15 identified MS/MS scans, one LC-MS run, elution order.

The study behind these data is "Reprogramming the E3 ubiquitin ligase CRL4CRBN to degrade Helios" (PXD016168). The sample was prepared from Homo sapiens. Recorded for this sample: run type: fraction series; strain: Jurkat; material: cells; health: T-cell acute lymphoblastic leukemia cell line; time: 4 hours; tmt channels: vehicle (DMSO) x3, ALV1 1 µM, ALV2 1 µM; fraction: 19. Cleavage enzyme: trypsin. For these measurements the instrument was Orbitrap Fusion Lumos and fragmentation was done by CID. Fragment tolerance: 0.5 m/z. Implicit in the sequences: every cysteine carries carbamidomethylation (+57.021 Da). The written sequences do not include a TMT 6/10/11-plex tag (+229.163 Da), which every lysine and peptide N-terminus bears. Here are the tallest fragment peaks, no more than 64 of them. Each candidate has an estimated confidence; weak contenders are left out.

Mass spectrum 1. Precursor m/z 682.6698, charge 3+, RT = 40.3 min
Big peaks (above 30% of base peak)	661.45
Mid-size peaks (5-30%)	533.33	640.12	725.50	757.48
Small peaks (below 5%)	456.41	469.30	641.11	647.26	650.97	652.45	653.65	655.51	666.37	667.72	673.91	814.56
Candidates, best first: {"IERPGEGSPM(ox)VDNPM(ox)R": "strong"}
Identified fragments:
533.33  y(4)
661.45  y(12)^2
725.50  b(4)
757.48  b(12)^2

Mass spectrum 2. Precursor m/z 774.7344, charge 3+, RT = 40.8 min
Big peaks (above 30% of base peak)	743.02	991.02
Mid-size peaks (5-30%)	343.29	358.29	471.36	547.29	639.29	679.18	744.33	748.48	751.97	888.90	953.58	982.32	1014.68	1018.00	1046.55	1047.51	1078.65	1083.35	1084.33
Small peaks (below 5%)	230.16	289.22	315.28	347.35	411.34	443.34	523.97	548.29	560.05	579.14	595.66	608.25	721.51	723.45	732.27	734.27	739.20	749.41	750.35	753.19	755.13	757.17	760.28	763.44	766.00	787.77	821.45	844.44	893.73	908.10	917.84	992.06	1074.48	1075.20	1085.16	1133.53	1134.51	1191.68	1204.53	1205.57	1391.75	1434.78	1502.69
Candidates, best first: {"LPPRQPTVASPAESDEENR": "very strong"}
Identified fragments:
289.22  y(2)
315.28  a(1)
343.29  b(1)
347.35  b(4)^2
411.34  b(5)^2
523.97  y(9)^2
547.29  y(4)
548.29  y(4) M+1
560.05  b(8)^2
595.66  b(9)^2
639.29  b(10)^2
732.27  y(6)-17
787.77  b(13)^2
821.45  b(5)
888.90  b(15)^2
893.73  y(16)^2
982.32  y(18)-17^2
1018.00  b(17)^2
1046.55  y(9)
1074.48  b(18)^2
1133.53  y(10)
1204.53  y(11)
1205.57  y(11) M+1

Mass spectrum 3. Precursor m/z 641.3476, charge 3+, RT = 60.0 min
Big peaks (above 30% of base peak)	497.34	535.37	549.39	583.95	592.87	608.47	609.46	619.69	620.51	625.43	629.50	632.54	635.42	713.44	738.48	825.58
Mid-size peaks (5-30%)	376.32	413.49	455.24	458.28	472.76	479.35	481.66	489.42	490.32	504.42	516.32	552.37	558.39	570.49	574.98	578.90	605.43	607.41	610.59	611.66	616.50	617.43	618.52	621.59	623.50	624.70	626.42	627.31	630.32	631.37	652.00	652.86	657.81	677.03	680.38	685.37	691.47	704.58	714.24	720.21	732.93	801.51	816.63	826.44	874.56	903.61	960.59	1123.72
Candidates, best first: {"LDLTGSSGHSLQPQPR": "very strong"}
Identified fragments:
413.49  y(7)^2
458.28  b(2)
479.35  y(4)-18
497.34  y(4)
549.39  b(9)^2
583.95  b(10)-18^2
592.87  b(10)^2
607.41  y(5)-18
625.43  y(5)
626.42  y(5) M+1
635.42  precursor-18^3
704.58  b(12)-18^2
713.44  b(12)^2
732.93  y(14)^2
738.48  y(6)
825.58  y(7)
826.44  y(7) M+1
874.56  b(15)^2
903.61  b(7)
960.59  b(8)

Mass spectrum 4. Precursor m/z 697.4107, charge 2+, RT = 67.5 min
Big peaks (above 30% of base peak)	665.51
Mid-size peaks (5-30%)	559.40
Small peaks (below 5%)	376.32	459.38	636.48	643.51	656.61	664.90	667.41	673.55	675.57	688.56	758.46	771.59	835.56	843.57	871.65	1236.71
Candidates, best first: {"TLDQAIM(ox)K": "strong"}
Identified fragments:
376.32  y(1)
559.40  b(3)
636.48  y(3)
688.56  precursor-18^2
758.46  b(5)
835.56  y(5)
871.65  b(6)

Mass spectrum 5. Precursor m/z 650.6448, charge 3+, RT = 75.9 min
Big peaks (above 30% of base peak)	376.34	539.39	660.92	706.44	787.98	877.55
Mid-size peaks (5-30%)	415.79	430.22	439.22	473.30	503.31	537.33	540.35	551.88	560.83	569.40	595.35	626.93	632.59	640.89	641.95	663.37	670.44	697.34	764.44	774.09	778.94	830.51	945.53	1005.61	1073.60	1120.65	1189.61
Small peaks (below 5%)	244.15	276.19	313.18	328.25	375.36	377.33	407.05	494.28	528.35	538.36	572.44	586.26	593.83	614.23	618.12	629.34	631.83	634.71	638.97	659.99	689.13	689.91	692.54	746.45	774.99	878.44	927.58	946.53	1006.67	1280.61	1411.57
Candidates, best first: {"DGTCTLQDCMYK": "very strong"}
Identified fragments:
376.34  y(1)
377.33  y(1) M+1
415.79  y(4)^2
430.22  b(6)-18^2
439.22  b(6)^2
473.30  y(5)^2
494.28  b(7)-18^2
503.31  b(3)
528.35  y(6)-18^2
537.33  y(6)^2
539.39  y(2)
540.35  y(2) M+1
551.88  b(8)-18^2
560.83  b(8)^2
593.83  y(7)^2
631.83  b(9)-18^2
640.89  b(9)^2
663.37  b(4)
670.44  y(3)
697.34  b(10)-18^2
706.44  b(10)^2
746.45  b(5)-18
764.44  b(5)
778.94  b(11)-18^2
787.98  b(11)^2
830.51  y(4)
877.55  b(6)
878.44  b(6) M+1
927.58  y(5)-18
945.53  y(5)
946.53  y(5) M+1
1005.61  b(7)
1006.67  b(7) M+1
1073.60  y(6)
1120.65  b(8)
1280.61  b(9)
1411.57  b(10)

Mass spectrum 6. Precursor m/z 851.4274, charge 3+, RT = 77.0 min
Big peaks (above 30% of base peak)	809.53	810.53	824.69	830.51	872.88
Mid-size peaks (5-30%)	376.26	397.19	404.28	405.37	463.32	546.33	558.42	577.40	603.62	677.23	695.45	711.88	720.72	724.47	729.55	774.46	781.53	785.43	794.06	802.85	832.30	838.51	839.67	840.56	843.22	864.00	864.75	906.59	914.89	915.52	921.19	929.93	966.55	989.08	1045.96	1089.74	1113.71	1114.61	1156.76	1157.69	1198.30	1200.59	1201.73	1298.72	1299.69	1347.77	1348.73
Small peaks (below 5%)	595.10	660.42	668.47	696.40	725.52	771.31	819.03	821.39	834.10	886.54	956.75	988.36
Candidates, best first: {"NLTHNPPSDFSFQNM(ox)NSK": "very strong"}
Identified fragments:
376.26  y(1)
405.37  b(5)^2
463.32  y(2)
558.42  b(3)
577.40  y(3)
603.62  b(9)^2
677.23  b(10)^2
695.45  b(4)
696.40  b(4) M+1
720.72  b(11)^2
724.47  y(4)
725.52  y(4) M+1
781.53  a(5)
794.06  b(12)^2
809.53  b(5)
810.53  b(5) M+1
838.51  y(5)
872.88  y(13)^2
906.59  b(6)
929.93  y(14)^2
966.55  y(6)
1045.96  b(16)^2
1113.71  y(7)
1200.59  y(8)
1347.77  y(9)
1348.73  y(9) M+1

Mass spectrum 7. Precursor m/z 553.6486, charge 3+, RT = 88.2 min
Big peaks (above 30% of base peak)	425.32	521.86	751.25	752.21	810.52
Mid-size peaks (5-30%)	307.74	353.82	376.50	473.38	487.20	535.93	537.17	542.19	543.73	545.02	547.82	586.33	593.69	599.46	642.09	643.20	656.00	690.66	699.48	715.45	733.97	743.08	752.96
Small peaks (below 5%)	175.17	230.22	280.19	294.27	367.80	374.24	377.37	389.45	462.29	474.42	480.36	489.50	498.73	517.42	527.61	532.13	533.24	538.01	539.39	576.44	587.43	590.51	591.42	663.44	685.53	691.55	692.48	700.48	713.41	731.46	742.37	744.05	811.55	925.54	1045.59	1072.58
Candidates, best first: {"KFDFSNLSSR": "very strong"}
Identified fragments:
425.32  b(3)^2
462.29  y(4)
537.17  y(9)^2
547.82  precursor-18^3
576.44  y(5)
599.46  b(6)^2
656.00  b(7)^2
663.44  y(6)
690.66  b(8)-18^2
699.48  b(8)^2
743.08  b(9)^2
810.52  y(7)
811.55  y(7) M+1
925.54  y(8)
1072.58  y(9)

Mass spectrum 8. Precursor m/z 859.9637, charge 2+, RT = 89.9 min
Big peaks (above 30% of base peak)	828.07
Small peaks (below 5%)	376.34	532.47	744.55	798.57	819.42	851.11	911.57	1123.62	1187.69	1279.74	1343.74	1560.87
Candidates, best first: {"YQNYIM(ox)EGVK": "strong"}
Identified fragments:
376.34  y(1)
532.47  y(3)
798.57  b(4)
851.11  precursor-18^2
911.57  b(5)
1187.69  b(7)
1343.74  b(9)

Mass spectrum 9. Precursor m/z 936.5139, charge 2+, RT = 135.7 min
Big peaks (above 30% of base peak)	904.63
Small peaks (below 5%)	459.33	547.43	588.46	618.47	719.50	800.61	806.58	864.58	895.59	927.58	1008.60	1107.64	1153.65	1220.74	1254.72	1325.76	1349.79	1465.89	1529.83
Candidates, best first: {"LGFATSSDVIEM(ox)K": "strong"}
Identified fragments:
547.43  b(3)
618.47  b(4)
719.50  b(5)
806.58  b(6)
864.58  y(5)
1008.60  b(8)
1107.64  b(9)
1220.74  b(10)
1349.79  b(11)

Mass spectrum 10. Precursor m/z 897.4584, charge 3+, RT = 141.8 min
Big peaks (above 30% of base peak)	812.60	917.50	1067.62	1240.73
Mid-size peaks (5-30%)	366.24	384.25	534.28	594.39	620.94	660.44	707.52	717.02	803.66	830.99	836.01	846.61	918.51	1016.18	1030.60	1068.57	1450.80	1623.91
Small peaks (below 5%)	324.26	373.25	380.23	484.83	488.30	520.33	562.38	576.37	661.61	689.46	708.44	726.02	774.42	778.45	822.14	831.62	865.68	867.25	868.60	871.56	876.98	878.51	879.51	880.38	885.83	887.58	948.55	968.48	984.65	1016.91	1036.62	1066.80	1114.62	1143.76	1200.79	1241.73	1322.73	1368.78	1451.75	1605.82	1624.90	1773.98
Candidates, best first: {"MGNQPPGGVPGTQPLLPNSMDPTR": "strong"}
Identified fragments:
373.25  y(3)
488.30  y(4)
620.94  y(11)^2
660.44  b(4)
661.61  b(4) M+1
717.02  b(13)-18^2
726.02  b(13)^2
774.42  b(14)^2
803.66  y(15)-18^2
812.60  y(15)^2
822.14  b(15)-18^2
830.99  b(15)^2
878.51  b(16)-18^2
917.50  y(8)
918.51  y(8) M+1
968.48  b(8)
1016.18  y(20)^2
1030.60  y(9)
1067.62  b(9)
1068.57  b(9) M+1
1143.76  y(10)
1240.73  y(11)
1241.73  y(11) M+1
1322.73  b(12)
1368.78  y(12)
1450.80  b(13)
1451.75  b(13) M+1
1623.91  y(15)
1624.90  y(15) M+1
1773.98  b(16)

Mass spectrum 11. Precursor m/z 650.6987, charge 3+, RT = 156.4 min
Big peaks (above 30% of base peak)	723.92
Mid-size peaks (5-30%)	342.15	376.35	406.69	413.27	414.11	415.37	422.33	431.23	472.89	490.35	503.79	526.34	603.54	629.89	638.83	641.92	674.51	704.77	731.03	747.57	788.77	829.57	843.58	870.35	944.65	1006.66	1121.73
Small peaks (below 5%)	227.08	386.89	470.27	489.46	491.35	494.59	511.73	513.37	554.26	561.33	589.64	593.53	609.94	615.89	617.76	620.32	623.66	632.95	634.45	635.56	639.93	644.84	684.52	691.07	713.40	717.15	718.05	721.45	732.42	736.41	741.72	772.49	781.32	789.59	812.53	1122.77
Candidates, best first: {"LAVMQAYDPEINK": "very strong"}
Identified fragments:
376.35  y(1)
413.27  b(6)-18^2
415.37  y(5)^2
422.33  b(6)^2
472.89  y(6)^2
490.35  y(2)
491.35  y(2) M+1
513.37  b(3)
561.33  b(8)^2
603.54  y(3)
609.94  b(9)^2
674.51  b(10)^2
731.03  b(11)^2
732.42  y(4)
772.49  b(5)
812.53  y(5)-17
829.57  y(5)
843.58  b(6)
944.65  y(6)
1006.66  b(7)
1121.73  b(8)
1122.77  b(8) M+1

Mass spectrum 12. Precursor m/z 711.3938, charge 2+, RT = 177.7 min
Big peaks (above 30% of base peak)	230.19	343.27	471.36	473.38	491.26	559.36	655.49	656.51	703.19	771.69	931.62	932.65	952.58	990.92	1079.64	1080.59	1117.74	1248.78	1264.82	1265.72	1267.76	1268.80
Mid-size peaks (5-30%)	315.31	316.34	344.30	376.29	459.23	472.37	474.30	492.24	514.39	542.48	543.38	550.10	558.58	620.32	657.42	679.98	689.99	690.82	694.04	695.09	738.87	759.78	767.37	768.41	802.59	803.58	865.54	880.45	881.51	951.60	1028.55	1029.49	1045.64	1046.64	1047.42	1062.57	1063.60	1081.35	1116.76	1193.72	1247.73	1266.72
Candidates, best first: {"IQALFENAMR": "very strong"}
Identified fragments:
315.31  a(1)
343.27  b(1)
471.36  b(2)
491.26  y(4)
514.39  a(3)
542.48  b(3)
620.32  y(5)
655.49  b(4)
767.37  y(6)
802.59  b(5)
880.45  y(7)
931.62  b(6)
951.60  y(8)
1028.55  b(7)-17
1029.49  b(7)-17 M+1
1045.64  b(7)
1062.57  y(9)-17
1079.64  y(9)
1116.76  b(8)
1247.73  b(9)

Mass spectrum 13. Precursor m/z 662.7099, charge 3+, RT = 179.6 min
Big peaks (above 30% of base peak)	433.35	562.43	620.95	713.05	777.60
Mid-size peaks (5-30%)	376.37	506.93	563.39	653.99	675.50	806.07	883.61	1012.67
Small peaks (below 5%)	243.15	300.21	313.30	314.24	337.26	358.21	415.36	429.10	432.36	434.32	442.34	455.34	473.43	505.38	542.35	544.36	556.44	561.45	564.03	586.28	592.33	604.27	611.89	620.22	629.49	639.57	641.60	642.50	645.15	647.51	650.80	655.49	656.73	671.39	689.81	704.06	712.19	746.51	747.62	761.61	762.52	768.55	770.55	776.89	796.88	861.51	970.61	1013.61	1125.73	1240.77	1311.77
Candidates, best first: {"GPATVDLELDALEGK": "very strong"}
Identified fragments:
376.37  y(1)
415.36  y(2)-18
433.35  y(2)
434.32  y(2) M+1
442.34  b(7)^2
506.93  b(8)^2
562.43  y(3)
611.89  b(10)-18^2
620.95  b(10)^2
647.51  b(11)-18^2
655.49  b(5)
675.50  y(4)
704.06  b(12)-18^2
713.05  b(12)^2
746.51  y(5)
747.62  y(5) M+1
768.55  b(13)-18^2
770.55  b(6)
777.60  b(13)^2
806.07  b(14)^2
861.51  y(6)
883.61  b(7)
1012.67  b(8)
1013.61  b(8) M+1
1125.73  b(9)
1240.77  b(10)
1311.77  b(11)

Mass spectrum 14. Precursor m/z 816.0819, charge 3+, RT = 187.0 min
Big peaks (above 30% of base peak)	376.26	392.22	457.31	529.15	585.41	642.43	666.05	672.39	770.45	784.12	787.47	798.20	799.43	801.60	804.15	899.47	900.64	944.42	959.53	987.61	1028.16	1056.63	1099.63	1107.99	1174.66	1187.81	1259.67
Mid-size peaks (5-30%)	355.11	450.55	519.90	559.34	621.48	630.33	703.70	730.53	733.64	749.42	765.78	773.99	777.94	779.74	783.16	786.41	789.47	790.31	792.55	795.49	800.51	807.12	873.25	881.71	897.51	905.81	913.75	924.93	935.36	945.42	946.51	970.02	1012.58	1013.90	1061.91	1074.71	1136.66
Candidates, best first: {"LTDLDLSSLCSLEQLHCGR": "very strong"}
Identified fragments:
392.22  y(3)
529.15  y(4)
559.34  b(3)
585.41  b(9)-18^2
621.48  y(10)-18^2
630.33  y(10)^2 or y(16)^3
642.43  y(5)
672.39  b(4)
730.53  y(12)^2
770.45  y(6)
773.99  y(13)^2
787.47  b(5)
899.47  y(7)
944.42  y(16)^2
959.53  b(15)^2
987.61  b(7)
1012.58  y(8)
1028.16  b(16)^2
1056.63  b(8)-18
1074.71  b(8)
1099.63  y(9)
1107.99  b(17)^2
1136.66  b(18)^2
1187.81  b(9)
1259.67  y(10)

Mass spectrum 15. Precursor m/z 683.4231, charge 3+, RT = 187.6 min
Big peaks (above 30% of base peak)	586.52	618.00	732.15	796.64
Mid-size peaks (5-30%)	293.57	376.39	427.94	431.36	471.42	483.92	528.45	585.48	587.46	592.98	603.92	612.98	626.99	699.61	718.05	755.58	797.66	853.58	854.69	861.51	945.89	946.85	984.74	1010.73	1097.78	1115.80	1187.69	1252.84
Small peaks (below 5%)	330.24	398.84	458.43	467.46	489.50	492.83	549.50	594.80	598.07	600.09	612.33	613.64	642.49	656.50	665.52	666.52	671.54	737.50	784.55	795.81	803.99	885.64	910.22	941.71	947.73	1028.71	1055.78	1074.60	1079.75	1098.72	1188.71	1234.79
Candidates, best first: {"ILEGLVSSSHPLPLK": "very strong"}
Identified fragments:
376.39  y(1)
489.50  y(2)
585.48  b(3)
586.52  y(3)
587.46  y(3) M+1
598.07  y(9)^2
618.00  b(10)-18^2
626.99  b(10)^2
642.49  b(4)
699.61  y(4)
732.15  b(12)^2
755.58  b(5)
796.64  y(5)
797.66  y(5) M+1
853.58  y(14)^2
854.69  b(6)
941.71  b(7)
1010.73  b(8)-18
1028.71  b(8)
1097.78  b(9)-18
1098.72  b(9)-18 M+1
1115.80  b(9)
1234.79  b(10)-18
1252.84  b(10)